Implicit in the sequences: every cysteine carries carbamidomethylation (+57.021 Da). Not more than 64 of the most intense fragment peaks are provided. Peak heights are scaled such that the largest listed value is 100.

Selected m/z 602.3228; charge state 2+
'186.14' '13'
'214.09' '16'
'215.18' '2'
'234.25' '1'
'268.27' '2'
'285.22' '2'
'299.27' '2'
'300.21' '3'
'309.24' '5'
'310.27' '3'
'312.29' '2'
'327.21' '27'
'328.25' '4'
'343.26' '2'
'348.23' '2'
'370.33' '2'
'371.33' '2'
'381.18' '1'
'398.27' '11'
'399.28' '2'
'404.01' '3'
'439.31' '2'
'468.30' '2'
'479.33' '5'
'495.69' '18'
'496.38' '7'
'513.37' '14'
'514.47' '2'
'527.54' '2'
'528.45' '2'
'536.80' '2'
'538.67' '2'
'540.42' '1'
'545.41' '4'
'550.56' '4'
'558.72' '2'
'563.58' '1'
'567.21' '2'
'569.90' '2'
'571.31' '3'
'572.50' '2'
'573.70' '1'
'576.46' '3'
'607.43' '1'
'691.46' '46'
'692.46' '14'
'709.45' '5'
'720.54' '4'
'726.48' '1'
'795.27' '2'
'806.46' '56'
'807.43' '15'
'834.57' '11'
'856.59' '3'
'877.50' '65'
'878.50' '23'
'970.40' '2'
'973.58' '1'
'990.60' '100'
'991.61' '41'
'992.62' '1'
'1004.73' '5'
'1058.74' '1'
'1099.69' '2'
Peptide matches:
* NVLADPVFNSK (99%)
Chemical formula: C54H86N14O17
Monoisotopic mass: 1202.6295 Da
Share of listed intensity explained: 82%
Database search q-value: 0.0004
Measured neutral mass: 1202.631 Da
Order not fixed by the main ion series: P6-V7, S10-K11
Peak assignments: a2+ 186.14, b2+ 214.09, y2+ 234.25, b3-H2O+ 309.24, b3+ 327.21, y3+ 348.23, b4+ 398.27, b4+ isotope 399.28, y7++ 404.01, y9++ 495.69, b5-NH3+ 496.38, b5+ 513.37, b5+ isotope 514.47, y10++ 545.41, y5-H2O+ 576.46, y6+ 691.46, b7+ 709.45, y7+ 806.46, y7+ isotope 807.43, b8+ 856.59, y8+ 877.50, y8+ isotope 878.50, y9+ 990.60, y9+ isotope 991.61

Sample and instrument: Species in the dataset: Mesomycoplasma hyopneumoniae 232 and Mycoplasma feriruminatoris. Washed cell pellets lysed in urea or SDS (FASP) buffer, reduced, alkylated, digested with Lys-C then trypsin, C18 desalted; nanoLC C18 120 min gradient on LTQ-Orbitrap Velos Pro, positive DDA top-20 CID. The sample: strain: 232; material: cells; medium: Hayflick medium without glucose with 0.5% sodium pyruvate; time: 48 h growth. Proteolytic enzyme: trypsin. Instrument = LTQ Orbitrap Velos; fragmentation = CID. The fragment scans are low resolution (about ±0.5 m/z).